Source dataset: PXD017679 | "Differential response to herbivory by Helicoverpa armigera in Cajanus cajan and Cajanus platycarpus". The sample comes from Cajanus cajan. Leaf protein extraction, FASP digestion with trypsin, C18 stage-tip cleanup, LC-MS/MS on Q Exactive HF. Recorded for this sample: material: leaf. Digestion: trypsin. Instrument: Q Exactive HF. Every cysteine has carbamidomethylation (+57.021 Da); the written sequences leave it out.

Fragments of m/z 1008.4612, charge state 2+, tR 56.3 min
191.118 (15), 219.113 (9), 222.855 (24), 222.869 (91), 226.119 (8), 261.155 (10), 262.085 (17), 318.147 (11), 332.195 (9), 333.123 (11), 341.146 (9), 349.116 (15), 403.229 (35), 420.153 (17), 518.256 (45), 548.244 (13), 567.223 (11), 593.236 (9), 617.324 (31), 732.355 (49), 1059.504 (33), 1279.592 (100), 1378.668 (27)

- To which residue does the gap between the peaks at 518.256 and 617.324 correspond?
  Gap of 99.068 observed, consistent with residue mass 99.068 for valine (V).

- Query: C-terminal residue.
  That is lysine (K).

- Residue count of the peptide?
  A total of 19 residues.

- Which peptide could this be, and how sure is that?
  AFSNM(ox)AVGYNNVDVDAANK [secure]

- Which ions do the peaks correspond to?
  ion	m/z
a2	191.12
b2	219.11
y2	261.16
internal-NM(ox)	262.09
internal-M(ox)AV	318.15
y3	332.20
internal-NM(ox)A	333.12
internal-SNM(ox)	349.12
y4	403.23
internal-SNM(ox)A	420.15
y5	518.26
b5	567.22
y6	617.32
y7	732.36
y10	1059.50
y12	1279.59
y13	1378.67

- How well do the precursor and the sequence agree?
  The deviation from the calculated m/z of 1008.4600 is +1.2 ppm.

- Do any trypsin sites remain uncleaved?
  No missed cleavages.

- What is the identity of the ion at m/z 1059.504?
  The annotation at m/z 1059.504 is y10, which stands for the last 10 residues (NNVDVDAANK), charge 1+.